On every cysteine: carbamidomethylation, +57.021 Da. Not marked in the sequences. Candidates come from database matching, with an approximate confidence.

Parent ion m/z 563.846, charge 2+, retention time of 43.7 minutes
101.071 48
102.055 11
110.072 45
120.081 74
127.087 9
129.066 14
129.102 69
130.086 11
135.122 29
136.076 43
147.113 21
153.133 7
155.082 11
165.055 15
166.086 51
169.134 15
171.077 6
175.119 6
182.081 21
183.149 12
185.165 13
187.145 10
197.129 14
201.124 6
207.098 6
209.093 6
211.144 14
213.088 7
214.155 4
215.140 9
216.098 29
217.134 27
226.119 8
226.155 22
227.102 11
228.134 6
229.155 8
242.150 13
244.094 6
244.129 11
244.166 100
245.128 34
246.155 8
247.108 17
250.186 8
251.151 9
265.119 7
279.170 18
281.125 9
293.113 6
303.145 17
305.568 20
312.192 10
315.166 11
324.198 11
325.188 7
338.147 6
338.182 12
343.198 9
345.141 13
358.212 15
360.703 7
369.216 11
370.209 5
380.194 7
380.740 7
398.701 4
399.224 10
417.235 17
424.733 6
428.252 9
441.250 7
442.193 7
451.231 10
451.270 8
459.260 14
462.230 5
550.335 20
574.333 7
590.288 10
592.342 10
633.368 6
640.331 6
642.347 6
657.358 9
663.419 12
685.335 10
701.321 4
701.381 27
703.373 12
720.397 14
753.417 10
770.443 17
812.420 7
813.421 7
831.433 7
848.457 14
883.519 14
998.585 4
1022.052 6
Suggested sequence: KDVLSNLIPK, 0.99
Modifications: none | Share of listed intensity explained: 22% | Neutral mass: 1125.677 Da | Termini: one end was not made by the enzyme | Residues the ladder does not order: L4-N6
Identified fragments:
129.10  y1-H2O
130.09  y1-NH3
147.11  y1
226.12  b2-H2O
226.16  y2-H2O
227.10  b2-NH3
244.13  b2
244.17  y2
325.19  b3-H2O
343.20  b3
640.33  b6-NH3
657.36  b6
753.42  b7-NH3
770.44  b7
883.52  b8
998.59  y9

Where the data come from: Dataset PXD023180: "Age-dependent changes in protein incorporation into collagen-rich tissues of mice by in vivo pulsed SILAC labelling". The sample analysed here came from Mus musculus. The sample: treatment: pulsed SILAC heavy lysine diet. The proteins had been digested by trypsin. The peptide ions were fragmented by HCD.